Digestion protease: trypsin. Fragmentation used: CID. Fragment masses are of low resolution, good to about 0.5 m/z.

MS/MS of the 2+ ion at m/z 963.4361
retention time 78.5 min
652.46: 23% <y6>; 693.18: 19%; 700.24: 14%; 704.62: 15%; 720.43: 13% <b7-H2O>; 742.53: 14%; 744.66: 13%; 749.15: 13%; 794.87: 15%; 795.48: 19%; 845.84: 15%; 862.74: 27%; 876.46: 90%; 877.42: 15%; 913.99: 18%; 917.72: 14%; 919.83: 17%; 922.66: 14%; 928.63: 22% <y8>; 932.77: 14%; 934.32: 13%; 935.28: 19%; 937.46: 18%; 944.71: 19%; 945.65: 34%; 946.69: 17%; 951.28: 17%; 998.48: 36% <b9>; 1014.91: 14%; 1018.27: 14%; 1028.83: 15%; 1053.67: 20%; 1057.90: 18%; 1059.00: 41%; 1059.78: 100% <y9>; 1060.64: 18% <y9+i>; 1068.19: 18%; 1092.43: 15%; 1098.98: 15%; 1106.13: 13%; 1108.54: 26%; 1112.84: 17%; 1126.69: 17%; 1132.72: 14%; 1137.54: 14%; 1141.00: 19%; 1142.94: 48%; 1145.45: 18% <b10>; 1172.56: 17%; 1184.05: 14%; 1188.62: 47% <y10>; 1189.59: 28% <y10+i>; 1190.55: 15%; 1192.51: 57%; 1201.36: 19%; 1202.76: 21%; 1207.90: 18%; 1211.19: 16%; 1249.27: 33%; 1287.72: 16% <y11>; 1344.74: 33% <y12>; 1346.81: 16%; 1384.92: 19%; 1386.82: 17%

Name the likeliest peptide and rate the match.
MAESYGVEMFESLTGFK, probability 99%

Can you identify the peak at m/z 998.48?
At m/z 998.48 the ion is b9, which denotes the first 9 residues (MAESYGVEM), charge 1+.